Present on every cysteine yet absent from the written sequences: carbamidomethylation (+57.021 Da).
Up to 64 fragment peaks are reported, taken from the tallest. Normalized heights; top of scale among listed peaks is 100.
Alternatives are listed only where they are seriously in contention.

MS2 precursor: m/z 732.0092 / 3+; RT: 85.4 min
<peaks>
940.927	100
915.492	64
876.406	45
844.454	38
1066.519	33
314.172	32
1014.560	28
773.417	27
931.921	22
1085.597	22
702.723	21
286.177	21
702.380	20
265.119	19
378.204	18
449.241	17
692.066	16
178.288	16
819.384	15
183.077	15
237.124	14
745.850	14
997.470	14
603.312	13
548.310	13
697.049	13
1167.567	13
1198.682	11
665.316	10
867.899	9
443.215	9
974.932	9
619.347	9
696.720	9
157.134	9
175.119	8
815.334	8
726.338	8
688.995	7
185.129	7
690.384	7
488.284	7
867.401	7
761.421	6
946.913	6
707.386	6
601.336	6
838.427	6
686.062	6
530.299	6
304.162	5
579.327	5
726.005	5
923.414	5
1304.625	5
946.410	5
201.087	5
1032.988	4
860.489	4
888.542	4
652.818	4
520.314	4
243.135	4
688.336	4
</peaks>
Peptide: [Acetyl]-SAIENFDAHTPMMQQYLR - secure
PTMs: acetylation on the N-terminus; Theoretical neutral mass: 2192.9983 Da; Mass error: +3.4 ppm; Explained intensity: 48%; Cleavages seen: 14 of 17; Source protein: DNA mismatch repair protein MutS (mutS, P23909); Location: 2-19; Taxon: Escherichia coli; Precursor neutral mass: 2193.006 Da; Residues whose order the peaks leave open: P11-M12, Q15-L17
Marked peaks: 175.119 -> y1; 579.327 -> y4; 707.386 -> y5; 838.427 -> y6; 1066.519 -> y8; 1167.567 -> y9; 1304.625 -> y10; 652.818 -> y10(2+); 688.336 -> y11(2+); 745.850 -> y12(2+); 819.384 -> y13(2+); 876.406 -> y14(2+); 940.927 -> y15(2+); 997.470 -> y16(2+); 665.316 -> y16(3+); 1032.988 -> y17(2+); 688.995 -> y17(3+); 201.087 -> b2; 314.172 -> b3; 443.215 -> b4; 867.401 -> y14-H2O(2+); 867.899 -> y14-NH3(2+); 931.921 -> y15-H2O(2+); 183.077 -> b2-H2O; 286.177 -> a3; 726.005 -> precursor-H2O(3+); 726.338 -> precursor-NH3(3+); 157.134 -> internal-AI-CO; 185.129 -> internal-AI; 243.135 -> internal-IE

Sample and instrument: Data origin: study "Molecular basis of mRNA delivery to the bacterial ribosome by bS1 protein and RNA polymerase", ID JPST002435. The sample derives from Escherichia coli. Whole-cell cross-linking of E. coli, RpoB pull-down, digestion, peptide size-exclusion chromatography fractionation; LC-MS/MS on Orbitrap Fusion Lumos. Experimental condition: fraction: peptide SEC fraction 9. The proteins had been digested by trypsin. Precursors were fragmented using HCD; instrument: Orbitrap Fusion Lumos.